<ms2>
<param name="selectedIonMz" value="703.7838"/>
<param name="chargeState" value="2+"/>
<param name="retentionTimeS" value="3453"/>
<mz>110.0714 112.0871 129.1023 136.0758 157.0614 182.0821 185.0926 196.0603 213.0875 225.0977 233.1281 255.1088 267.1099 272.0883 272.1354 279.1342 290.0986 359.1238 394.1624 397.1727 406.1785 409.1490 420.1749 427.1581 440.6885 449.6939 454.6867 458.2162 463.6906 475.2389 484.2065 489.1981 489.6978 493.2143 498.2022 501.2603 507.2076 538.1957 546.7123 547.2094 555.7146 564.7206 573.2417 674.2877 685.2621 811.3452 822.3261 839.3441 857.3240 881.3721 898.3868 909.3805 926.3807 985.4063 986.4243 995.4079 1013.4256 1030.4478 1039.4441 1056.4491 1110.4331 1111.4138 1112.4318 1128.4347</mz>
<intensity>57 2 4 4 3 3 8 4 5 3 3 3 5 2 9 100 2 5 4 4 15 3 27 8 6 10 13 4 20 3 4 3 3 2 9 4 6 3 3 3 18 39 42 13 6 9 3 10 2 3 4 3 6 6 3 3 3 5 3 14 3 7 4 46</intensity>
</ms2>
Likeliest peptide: RDWDEHSSDPY
Posterior probability: 99%
PTMs: none | Elemental formula: C60H79N17O23 | Precursor mass error: -0.3 ppm | Explained intensity: 76% | Taxon: Homo sapiens | Order not shown by the fragments: R1-D2, E5-H6
Annotated peaks: 110.0714: immonium H, 112.0871: immonium R-NH3, 136.0758: immonium Y, 182.0821: y1, 185.0926: int(DP-CO), 213.0875: int(DP), 225.0977: int(HS), 255.1088: b2-NH3, 267.1099: int(EH), 272.0883: int(SSD-H2O), 272.1354: b2, 279.1342: y2, 290.0986: int(SSD), 394.1624: y3, 420.1749: b6^2, 427.1581: int(HSSD), 454.6867: b7-H2O^2, 458.2162: b3, 463.6906: b7^2, 498.2022: b8-H2O^2, 507.2076: b8^2, 555.7146: b9-H2O^2, 564.7206: b9^2, 573.2417: b4, 685.2621: b5-NH3, 811.3452: a6, 839.3441: b6, 898.3868: a7, 926.3807: b7, 1110.4331: b9-H2O, 1111.4138: b9-NH3, 1128.4347: b9

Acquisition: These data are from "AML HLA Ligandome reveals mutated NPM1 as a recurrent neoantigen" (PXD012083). Origin (species): Homo sapiens. The sample: material: peripheral blood mononuclear cells; clinical group: acute myeloid leukemia; extract: HLA-bound peptides (immunoprecipitation). Undigested sample; no protease applied. Peptide fragmentation: HCD.